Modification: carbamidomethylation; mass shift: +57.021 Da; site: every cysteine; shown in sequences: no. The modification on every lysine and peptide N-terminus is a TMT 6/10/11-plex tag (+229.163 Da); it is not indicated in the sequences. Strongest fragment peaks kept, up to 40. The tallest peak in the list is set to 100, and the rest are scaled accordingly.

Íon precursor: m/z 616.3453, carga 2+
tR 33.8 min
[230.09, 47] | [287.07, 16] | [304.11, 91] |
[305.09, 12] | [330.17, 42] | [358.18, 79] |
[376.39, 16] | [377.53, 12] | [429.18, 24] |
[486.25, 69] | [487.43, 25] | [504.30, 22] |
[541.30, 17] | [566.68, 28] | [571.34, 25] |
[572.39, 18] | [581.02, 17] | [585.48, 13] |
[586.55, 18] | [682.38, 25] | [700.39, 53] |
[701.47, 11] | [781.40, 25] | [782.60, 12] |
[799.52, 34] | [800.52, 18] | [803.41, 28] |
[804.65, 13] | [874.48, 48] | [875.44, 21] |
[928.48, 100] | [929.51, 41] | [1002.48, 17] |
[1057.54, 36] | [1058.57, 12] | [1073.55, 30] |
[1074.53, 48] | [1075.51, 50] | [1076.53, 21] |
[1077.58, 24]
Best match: QAGLTVEER
Chance of being right: 99%
Alternative assignments: none
Formula: C49[13C]4H91N14[15N]O18; Calculated monoisotopic mass: 1230.6771 Da; Mass error: -0.9 ppm; Cleavages seen: 7 of 8; Protein match: DNA-(apurinic or apyrimidinic site) endonuclease (PECAL_6P02170, A0A8J2SW52); Protein positions: 385-393; Residues the ladder does not order: L4-T5
Peak identities: 304.11 y2, 803.41 y7, 874.48 y8, 358.18 b1, 429.18 b2, 486.25 b3, 700.39 b5, 799.52 b6, 928.48 b7, 1057.54 b8, 287.07 y2-NH3, 682.38 b5-H2O, 781.40 b6-H2O, 330.17 a1, 571.34 a4, 487.43 b3 isotope, 701.47 b5 isotope, 782.60 b6-H2O isotope, 800.52 b6 isotope, 875.44 y8 isotope, 929.51 b7 isotope, 1058.57 b8 isotope

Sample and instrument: Material from Pelagomonas calceolata was analysed. Cell pellets lysed, proteins reduced, alkylated, trypsin digested, C18 desalted, TMT10plex labelled with pooled reference channels, five sets fractionated by high-pH C18 and analysed on an LTQ Orbitrap Velos. Sample conditions: strain: CCMP1756; material: cells; medium: Aquil synthetic seawater; mixed conditions: iron replete, deplete and resupply at high and low light, day and night, plus pooled reference; fraction: 9. The protein sample was treated with trypsin for digestion. Instrument: LTQ Orbitrap Velos; fragmentation: CID. The fragment scans are low resolution (about ±0.5 m/z).